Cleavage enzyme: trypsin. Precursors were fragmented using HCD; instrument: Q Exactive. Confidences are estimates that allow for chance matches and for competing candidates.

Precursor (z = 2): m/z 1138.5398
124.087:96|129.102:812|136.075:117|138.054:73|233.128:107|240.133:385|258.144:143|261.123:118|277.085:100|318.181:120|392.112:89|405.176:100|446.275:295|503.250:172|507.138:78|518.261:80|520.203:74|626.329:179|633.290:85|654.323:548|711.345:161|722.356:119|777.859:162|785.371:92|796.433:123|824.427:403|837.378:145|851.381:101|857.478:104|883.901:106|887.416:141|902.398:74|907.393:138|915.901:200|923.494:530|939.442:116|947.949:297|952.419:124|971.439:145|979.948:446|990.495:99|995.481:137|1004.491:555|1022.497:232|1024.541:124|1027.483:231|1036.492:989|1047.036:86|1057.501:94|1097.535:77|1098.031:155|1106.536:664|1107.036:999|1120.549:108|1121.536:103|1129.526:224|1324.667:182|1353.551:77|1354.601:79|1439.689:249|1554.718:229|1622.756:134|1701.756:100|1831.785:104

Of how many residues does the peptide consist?
Peptide length = 18 residues.

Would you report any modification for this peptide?
Yes. The peptide carries the following: oxidation on M14.

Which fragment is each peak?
[(318.181, "y2 +IW"), (446.275, "y3 +K"), (722.356, "y5 +M(ox)E"), (837.378, "y6 +D"), (887.416, "y14++"), (261.123, "b2 +YP"), (503.250, "b4 +IE"), (923.494, "b8"), (1024.541, "b9 +T"), (1324.667, "b11 +NW"), (1439.689, "b12 +D"), (1554.718, "b13 +D"), (777.859, "b13++"), (1701.756, "b14 +M(ox)"), (851.381, "b14++"), (915.901, "b15++ +E"), (979.948, "b16++ +K"), (1036.492, "b17++ +I"), (654.323, "b11-NH3++"), (711.345, "b12-H2O++"), (907.393, "b15-NH3++"), (971.439, "b16-NH3++"), (1027.483, "b17-H2O++"), (233.128, "a2"), (1106.536, "prec-CH4SO++"), (1129.526, "prec-H2O++"), (240.133, "internal EK-H2O"), (258.144, "internal EK"), (277.085, "internal M(ox)E"), (392.112, "internal DM(ox)E"), (405.176, "internal M(ox)EK"), (507.138, "internal DDM(ox)E"), (518.261, "internal M(ox)EKI"), (520.203, "internal DM(ox)EK"), (136.075, "imm Y"), (1107.036, "prec-CH4SO++ isotope")]

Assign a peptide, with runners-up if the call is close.
YPIEHGIITNWDDM(ox)EKIW
Match confidence: secure, 99%
Other possibilities: none in contention

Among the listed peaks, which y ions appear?
y2, y3, y5, y6 and y14.

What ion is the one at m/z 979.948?
Peak at m/z 979.948, assigned b16++: the first 16 residues (YPIEHGIITNWDDMEK), charge 2+.

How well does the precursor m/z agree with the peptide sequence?
A theoretical m/z of 1138.5383 puts the error at +1.4 ppm.

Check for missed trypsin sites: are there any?
1: after K16.